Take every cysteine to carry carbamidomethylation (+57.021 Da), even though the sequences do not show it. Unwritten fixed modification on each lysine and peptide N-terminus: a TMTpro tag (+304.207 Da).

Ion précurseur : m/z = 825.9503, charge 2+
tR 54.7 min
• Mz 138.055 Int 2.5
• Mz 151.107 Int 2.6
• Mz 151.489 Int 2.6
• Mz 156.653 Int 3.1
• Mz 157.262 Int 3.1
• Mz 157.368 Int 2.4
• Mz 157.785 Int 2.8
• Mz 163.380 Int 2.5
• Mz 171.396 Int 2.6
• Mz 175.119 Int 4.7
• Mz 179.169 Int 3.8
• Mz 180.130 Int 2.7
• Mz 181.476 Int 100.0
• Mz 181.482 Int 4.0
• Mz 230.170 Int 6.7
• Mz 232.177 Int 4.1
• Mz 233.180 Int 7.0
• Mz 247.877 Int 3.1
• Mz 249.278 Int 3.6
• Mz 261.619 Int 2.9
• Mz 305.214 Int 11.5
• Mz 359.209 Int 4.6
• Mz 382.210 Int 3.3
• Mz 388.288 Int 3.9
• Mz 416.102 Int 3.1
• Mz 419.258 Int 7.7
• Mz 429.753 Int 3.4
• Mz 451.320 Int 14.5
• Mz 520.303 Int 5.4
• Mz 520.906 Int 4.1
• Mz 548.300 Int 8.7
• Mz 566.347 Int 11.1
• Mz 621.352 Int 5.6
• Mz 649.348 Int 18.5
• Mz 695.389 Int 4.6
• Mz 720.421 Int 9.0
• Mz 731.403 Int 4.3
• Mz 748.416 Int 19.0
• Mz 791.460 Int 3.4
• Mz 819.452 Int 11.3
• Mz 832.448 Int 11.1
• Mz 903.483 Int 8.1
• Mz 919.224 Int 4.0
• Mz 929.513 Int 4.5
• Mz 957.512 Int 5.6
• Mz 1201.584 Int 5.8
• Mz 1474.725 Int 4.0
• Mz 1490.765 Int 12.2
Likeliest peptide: NETVAHEDK
How sure: confident
PTMs: only the fixed ones; Bonds covered: 8 of 8; Taxon: Mus musculus; Observed mass: 1649.886 Da; Order not fixed by the main ion series: none
Interpreted peaks: 305.214 (whole tag), 419.258 (b1), 451.320 (y1), 520.303 (a2), 548.300 (b2), 566.347 (y2), 621.352 (a3), 649.348 (b3), 695.389 (y3), 720.421 (a4), 748.416 (b4), 791.460 (a5), 819.452 (b5), 832.448 (y4), 903.483 (y5)

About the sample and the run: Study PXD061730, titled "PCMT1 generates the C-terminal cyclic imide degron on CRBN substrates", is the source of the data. Species in the dataset: Homo sapiens and Mus musculus. Conditions of this sample: run type: fraction series; material: hippocampus; tmt channels: wild type and Crbn knockout mice (4 each); fraction: 7. The peptides come from proteins digested with trypsin. Instrument: Orbitrap Eclipse; fragmentation: HCD.